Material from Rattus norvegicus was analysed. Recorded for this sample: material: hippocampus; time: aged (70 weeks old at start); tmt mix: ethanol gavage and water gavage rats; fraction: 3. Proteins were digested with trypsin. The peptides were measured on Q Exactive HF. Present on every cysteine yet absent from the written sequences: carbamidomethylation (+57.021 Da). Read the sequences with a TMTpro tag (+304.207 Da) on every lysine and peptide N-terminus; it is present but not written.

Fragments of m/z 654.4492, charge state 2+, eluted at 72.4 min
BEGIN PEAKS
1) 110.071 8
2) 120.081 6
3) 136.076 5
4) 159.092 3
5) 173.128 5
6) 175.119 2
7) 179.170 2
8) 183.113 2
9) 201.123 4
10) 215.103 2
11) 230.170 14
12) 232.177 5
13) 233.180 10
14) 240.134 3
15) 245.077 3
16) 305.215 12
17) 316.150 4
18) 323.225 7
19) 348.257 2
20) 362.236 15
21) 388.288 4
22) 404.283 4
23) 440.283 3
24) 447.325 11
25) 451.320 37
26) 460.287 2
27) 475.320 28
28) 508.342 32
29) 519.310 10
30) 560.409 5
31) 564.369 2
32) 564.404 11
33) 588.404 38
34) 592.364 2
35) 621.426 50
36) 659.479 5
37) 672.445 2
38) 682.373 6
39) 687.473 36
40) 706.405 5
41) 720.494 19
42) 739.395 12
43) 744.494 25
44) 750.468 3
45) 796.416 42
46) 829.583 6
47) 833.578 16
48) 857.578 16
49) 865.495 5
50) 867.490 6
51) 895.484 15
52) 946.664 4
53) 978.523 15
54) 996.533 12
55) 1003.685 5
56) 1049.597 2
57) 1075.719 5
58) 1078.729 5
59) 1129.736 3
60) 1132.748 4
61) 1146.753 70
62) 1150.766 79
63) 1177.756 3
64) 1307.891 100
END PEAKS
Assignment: GILVGIK
Estimated confidence: confident
PTMs: only the fixed ones
Elemental formula: C49[13C]14H112N10[15N]4O14
Monoisotopic mass: 1306.8834 Da
Observed mass: 1306.884 Da
Fragment ions: 1307.891 = p+; 621.426 = y3+; 588.404 = b3+; 451.320 = y1+; 687.473 = b4+; 475.320 = b2+; 744.494 = b5+; 720.494 = y4+; 833.578 = y5+; 857.578 = b6+; 362.236 = b1+; 305.215 = whole tag; 564.404 = y2+; 447.325 = a2+; 829.583 = a6+; 659.479 = a4+; 560.409 = a3+; 946.664 = y6+